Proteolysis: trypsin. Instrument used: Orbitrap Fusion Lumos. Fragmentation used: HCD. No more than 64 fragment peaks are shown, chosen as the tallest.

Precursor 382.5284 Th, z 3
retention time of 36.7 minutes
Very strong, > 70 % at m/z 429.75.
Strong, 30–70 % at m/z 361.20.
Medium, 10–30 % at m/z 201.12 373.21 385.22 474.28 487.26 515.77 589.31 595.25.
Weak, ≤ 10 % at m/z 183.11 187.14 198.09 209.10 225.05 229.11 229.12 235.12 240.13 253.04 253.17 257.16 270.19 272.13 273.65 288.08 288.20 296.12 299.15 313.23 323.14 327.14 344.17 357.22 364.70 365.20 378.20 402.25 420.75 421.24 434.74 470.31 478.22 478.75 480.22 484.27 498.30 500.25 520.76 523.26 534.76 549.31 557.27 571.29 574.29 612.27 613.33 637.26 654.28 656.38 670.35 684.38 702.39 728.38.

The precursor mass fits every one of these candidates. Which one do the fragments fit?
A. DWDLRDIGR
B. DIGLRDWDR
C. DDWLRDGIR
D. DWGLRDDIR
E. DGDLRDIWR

DGDLRDIWR (E).

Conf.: high
Assigned peaks:
mz,ion
361.20,y2
474.28,y3
589.31,y4
373.21,y5++
429.75,y6++
487.26,y7++
515.77,y8++
288.08,b3
557.27,b5
344.17,y2-NH3
571.29,y4-H2O
728.38,y5-NH3
364.70,y5-NH3++
420.75,y6-H2O++
421.24,y6-NH3++
478.75,y7-NH3++
654.28,b6-H2O
201.12,internal-DL-CO
229.12,internal-DL
270.19,internal-LR
272.13,internal-RD
385.22,internal-DLR
498.30,internal-LRDI
500.25,internal-DLRD